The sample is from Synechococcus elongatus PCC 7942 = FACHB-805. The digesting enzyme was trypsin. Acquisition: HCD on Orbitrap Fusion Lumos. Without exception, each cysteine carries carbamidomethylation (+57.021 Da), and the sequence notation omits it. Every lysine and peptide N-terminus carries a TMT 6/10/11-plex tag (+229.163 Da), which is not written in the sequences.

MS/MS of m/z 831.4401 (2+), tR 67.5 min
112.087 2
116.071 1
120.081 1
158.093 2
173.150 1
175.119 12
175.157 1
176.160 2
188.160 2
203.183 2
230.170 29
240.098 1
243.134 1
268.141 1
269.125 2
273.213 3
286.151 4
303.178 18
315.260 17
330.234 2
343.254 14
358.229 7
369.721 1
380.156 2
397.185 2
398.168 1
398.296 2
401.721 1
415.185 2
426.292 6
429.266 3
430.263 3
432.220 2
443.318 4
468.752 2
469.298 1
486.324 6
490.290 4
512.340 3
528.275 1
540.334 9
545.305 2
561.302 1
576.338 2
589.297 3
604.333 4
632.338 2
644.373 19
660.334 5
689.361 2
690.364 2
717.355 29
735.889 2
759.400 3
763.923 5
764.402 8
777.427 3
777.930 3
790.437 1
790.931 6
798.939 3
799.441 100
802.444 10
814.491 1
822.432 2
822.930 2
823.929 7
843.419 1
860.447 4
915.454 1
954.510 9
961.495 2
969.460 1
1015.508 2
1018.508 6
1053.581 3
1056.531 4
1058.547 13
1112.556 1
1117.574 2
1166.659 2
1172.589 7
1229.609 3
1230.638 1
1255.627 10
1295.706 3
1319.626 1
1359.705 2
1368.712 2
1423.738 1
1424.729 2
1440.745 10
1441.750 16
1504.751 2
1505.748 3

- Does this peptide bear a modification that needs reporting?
  Yes, oxidation on M2.

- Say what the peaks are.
  175.119: y1
303.178: y2
432.220: y3
545.305: y4
644.373: y5
759.400: y6
860.447: y7
961.495: y8
1058.547: y9
1172.589: y10
1319.626: y11
343.254: b1
490.290: b2
604.333: b3
1018.508: b7
1117.574: b8
1359.705: b10
158.093: y1-17
286.151: y2-17
528.275: y4-17
843.419: y7-17
1255.627: y11-64
426.292: b2-64
540.334: b3-64
954.510: b7-64
1053.581: b8-64
1166.659: b9-64
1295.706: b10-64
315.260: a1
576.338: a3
799.441: precursor-64^2
822.432: precursor-18^2
822.930: precursor-17^2
415.185: int(PTTD)
112.087: R-17 immonium
230.170: intact tag

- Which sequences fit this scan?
  LM[Oxidation]NPTTDVLEQR
Est. probability: 0.99